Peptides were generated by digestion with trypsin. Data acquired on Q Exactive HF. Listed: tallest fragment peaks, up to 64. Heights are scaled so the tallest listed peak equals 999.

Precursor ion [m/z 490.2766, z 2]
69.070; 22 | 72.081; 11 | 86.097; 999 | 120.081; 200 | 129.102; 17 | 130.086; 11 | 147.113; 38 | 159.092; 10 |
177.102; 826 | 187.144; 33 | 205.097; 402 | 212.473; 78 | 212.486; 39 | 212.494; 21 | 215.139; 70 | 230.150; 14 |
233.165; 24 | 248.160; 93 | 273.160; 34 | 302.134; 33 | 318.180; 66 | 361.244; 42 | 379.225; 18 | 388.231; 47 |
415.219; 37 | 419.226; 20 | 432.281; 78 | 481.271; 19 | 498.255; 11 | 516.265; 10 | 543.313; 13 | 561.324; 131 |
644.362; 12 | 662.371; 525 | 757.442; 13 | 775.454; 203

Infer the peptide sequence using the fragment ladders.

For precursor m/z 490.2766 and charge 2+: neutral mass 978.539 Da.

We read the y series from the C-terminus, starting from water plus a proton (19.018):
y1 147.113: +128.095 = K
y2 248.160: +101.047 = T
y3 361.244: +113.084 = L/I
y4 432.281: +71.037 = A
y5 561.324: +129.043 = E
y6 662.371: +101.047 = T
y7 775.454: +113.083 = L/I
Step from the final y ion to the whole peptide (MH+): 204.09 = a gap, perhaps F + G

b fragments, read from the N-terminus, starting with one proton (1.007):
b2 205.097: +204.090 = a gap, perhaps F + G
b3 318.180: +113.083 = L/I
b4 419.226: +101.046 = T

From these steps alone: {204.090}LTEALTK. L stands for leucine or isoleucine, which have the same mass.

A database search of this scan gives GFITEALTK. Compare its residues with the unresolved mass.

- GF: calculated 204.090, observed 204.090
The whole peptide comes to 978.539 Da, against 978.539 measured.

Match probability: 0.99
Fragment annotation:
147.113: y1
248.160: y2
361.244: y3
432.281: y4
561.324: y5
662.371: y6
775.454: y7
388.231: y7++
205.097: b2
318.180: b3
419.226: b4
129.102: y1-H2O
130.086: y1-NH3
230.150: y2-H2O
543.313: y5-H2O
644.362: y6-H2O
757.442: y7-H2O
379.225: y7-H2O++
177.102: a2
481.271: precursor-H2O++
187.144: int IT-CO
215.139: int IT
302.134: int TEA
415.219: int ITEA
86.097: immonium L/I
120.081: immonium F